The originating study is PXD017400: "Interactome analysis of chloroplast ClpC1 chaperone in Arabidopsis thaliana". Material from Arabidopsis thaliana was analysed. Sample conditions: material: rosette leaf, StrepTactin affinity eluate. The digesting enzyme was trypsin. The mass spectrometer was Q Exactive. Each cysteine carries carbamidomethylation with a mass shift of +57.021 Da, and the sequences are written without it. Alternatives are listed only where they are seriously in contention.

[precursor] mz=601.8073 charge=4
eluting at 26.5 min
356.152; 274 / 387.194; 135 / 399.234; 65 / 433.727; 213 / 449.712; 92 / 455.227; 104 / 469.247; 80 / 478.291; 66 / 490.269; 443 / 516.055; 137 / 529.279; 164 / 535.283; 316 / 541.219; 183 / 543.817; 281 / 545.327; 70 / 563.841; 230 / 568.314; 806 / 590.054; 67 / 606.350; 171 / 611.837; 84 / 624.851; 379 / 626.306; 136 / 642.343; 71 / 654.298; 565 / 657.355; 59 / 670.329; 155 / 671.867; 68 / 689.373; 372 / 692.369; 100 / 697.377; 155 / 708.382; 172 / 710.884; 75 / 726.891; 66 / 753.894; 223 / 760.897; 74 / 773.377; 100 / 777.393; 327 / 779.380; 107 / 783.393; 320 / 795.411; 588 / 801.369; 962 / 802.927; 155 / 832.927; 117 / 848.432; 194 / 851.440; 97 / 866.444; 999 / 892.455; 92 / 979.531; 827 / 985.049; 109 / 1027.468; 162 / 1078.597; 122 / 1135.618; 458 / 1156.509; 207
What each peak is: y6 708.38, y7 795.41, y8 866.44, y8++ 433.73, y9 979.53, y9++ 490.27, y10 1078.60, y11 1135.62, y11++ 568.31, y12++ 624.85, y13++ 689.37, y14++ 753.89, y15+++ 535.28, b5 541.22, b6 654.30, b7 801.37, b8++ 449.71, b9 1027.47, b10 1156.51, y7-H2O 777.39, y8-H2O 848.43, a6 626.31, a7 773.38
Candidate: MTNHGLFPEELGVLASYRGQGK 99%
Intensity explained: 70%
Cleavages seen: 12 of 21
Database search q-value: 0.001